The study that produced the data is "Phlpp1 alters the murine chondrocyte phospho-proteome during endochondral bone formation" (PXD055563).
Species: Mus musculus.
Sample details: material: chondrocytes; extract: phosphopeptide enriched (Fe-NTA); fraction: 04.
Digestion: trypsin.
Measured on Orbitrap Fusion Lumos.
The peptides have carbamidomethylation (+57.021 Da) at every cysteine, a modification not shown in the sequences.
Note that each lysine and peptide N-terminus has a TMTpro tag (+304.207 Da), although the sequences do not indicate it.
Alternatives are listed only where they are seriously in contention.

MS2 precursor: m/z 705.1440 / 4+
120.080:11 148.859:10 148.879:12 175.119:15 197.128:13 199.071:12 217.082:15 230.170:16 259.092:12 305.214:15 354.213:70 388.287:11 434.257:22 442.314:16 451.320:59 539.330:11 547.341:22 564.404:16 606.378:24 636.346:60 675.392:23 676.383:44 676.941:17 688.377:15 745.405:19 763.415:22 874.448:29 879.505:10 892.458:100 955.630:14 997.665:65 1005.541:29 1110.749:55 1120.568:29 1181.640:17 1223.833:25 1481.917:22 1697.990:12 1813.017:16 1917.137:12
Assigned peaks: 199.07 -> int. ES-H2O, 217.08 -> int. ES, 259.09 -> int. EE, 305.21 -> whole tag, 434.26 -> b1, 442.31 -> y2++, 451.32 -> y1, 547.34 -> b2, 676.38 -> b3, 676.94 -> y6++, 745.41 -> b4-H2O, 763.42 -> b4, 874.45 -> b5-H2O, 892.46 -> b5, 997.67 -> y3, 1005.54 -> b6, 1110.75 -> y4, 1120.57 -> b7, 1223.83 -> y5, 1481.92 -> y7, 1697.99 -> y9, 1813.02 -> y10
Candidate: EIESEIDSEEELINKK
How sure: very strong
Chemical formula: C104[13C]21H208N22[15N]6O43
Matched intensity: 65%
Backbone bonds with an ion: 14 of 15
Stretches of unproven order: S8-E9